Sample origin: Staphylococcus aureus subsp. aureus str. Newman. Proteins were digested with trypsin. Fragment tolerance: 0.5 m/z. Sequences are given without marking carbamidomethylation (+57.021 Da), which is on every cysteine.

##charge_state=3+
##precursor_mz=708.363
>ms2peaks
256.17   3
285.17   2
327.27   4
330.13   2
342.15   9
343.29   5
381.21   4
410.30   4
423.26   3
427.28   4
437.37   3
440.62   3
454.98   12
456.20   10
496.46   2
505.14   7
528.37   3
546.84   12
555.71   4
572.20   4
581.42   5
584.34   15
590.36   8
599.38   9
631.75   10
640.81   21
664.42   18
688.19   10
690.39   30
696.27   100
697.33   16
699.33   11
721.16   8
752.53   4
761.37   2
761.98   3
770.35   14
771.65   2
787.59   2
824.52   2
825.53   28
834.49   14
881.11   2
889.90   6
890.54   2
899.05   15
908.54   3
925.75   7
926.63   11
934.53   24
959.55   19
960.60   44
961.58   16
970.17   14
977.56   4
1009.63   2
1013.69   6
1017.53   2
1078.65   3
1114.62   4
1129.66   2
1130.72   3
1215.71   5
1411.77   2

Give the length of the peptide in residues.
The peptide is 19 residues long.

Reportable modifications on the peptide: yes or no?
Yes, specifically a heavy SILAC label on R2 and a heavy SILAC label on R19.

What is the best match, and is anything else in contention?
TR(+10)NPANPFTTSTLQQEAAR(+10) (0.99)

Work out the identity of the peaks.
825.53 [y7], 934.53 [b17++], 640.81 [b12-H2O++], 664.42 [b6], 899.05 [b16++], 584.34 [y5], 970.17 [b18++], 834.49 [b15++], 770.35 [b14++], 454.98 [b8++], 546.84 [b10-H2O++], 926.63 [y8], 599.38 [b11++ or y11-H2O++], 590.36 [b11-H2O++], 1013.69 [y9], 1215.71 [y11], 1114.62 [y10], 381.21 [b7++], 327.27 [y3], 256.17 [y2], 1009.63 [b9], 496.46 [b9-H2O++], 761.37 [b7], 1411.77 [b13]